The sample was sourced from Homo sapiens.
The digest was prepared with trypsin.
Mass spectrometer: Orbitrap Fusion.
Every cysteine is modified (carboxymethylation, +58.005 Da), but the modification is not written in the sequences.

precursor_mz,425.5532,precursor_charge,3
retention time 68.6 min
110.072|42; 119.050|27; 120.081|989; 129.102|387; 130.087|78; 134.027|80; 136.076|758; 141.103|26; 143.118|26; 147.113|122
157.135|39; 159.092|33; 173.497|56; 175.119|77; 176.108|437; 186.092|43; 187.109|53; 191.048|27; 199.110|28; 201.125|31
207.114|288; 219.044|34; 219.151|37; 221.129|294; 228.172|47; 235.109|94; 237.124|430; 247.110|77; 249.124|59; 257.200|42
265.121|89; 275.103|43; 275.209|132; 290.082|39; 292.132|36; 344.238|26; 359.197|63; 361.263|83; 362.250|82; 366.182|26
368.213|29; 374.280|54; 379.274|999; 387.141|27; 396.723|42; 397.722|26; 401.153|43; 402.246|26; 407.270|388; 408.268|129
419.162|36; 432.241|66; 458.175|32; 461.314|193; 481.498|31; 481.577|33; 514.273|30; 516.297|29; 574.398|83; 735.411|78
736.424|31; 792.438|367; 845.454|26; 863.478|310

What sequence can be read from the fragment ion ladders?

The precursor's neutral mass is 1273.638 Da, given m/z 425.5532 and charge 3+.

From the C-terminus, the y series, with water plus one proton (19.018) as its origin:
y1 147.113: +128.095 = K
y2 275.209: +128.096 = K
y3 374.280: +99.071 = V
y4 461.314: +87.034 = S
y5 574.398: +113.084 = L/I
y6 735.411: +161.013 = C(+58.01)
y7 792.438: +57.027 = G
y8 863.478: +71.040 = A
Final y -> MH+: 411.17 = a stretch of undetermined residues

What the steps support is <411.17>AGCLSVKK; they leave the rest open. L stands for leucine or isoleucine, which have the same mass.

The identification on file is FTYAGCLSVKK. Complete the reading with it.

Gap 411.17 -> FTY (411.179)
Calculated mass 1273.638 Da; observed 1273.638 Da.

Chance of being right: 99%
Assigned peaks:
147.113 → y1
275.209 → y2
374.280 → y3
461.314 → y4
574.398 → y5
735.411 → y6
368.213 → y6^2
792.438 → y7
396.723 → y7^2
863.478 → y8
432.241 → y8^2
249.124 → b2
129.102 → y1-18
130.087 → y1-17
257.200 → y2-18
359.197 → y6-18^2
845.454 → y8-18
221.129 → a2
187.109 → internal SV
201.125 → internal LS
207.114 → internal YA-28
219.044 → internal GC
228.172 → internal VK
235.109 → internal YA
237.124 → internal TY-28
247.110 → internal TY-18
265.121 → internal TY
290.082 → internal AGC
292.132 → internal YAG
419.162 → internal GCLS
120.081 → immonium F
136.076 → immonium Y